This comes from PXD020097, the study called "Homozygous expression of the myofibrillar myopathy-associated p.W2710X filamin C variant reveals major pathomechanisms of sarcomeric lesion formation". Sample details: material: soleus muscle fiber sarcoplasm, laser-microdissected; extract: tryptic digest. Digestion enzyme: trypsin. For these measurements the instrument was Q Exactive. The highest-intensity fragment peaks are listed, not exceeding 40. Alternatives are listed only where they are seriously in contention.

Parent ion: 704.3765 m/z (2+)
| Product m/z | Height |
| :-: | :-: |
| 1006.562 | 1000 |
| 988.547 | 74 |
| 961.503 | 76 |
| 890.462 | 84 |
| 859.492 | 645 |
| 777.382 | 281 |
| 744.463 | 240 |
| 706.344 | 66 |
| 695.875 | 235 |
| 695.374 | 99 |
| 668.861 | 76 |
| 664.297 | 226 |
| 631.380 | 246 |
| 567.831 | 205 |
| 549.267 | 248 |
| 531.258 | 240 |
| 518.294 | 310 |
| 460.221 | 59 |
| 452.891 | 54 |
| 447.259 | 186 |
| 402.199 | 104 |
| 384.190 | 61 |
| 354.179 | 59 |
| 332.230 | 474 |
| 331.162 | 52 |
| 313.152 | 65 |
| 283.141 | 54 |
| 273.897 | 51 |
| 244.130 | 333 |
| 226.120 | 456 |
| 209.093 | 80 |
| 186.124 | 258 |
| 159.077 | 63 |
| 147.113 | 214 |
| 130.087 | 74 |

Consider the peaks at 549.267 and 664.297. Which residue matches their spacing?
For a gap of 115.030, the match is aspartate (D), with residue mass 115.027.

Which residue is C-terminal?
K, that is, lysine.

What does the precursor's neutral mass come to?
1406.738 Da, which is the difference m/z − 1.00728 multiplied by 2.

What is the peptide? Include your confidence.
ASDKFDIIADGKK
Estimated confidence: firm

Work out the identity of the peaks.
mz,ion
147.11,y1
332.23,y3
447.26,y4
518.29,y5
631.38,y6
744.46,y7
859.49,y8
1006.56,y9
567.83,y10++
668.86,y12++
159.08,b2
402.20,b4
549.27,b5
664.30,b6
777.38,b7
890.46,b8
961.50,b9
130.09,y1-NH3
988.55,y9-H2O
384.19,b4-H2O
531.26,b5-H2O
695.37,precursor-H2O++
186.12,internal GK
244.13,internal DK
313.15,internal SDK-H2O
331.16,internal SDK

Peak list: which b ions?
b2, b4, b5, b6, b7, b8 and b9.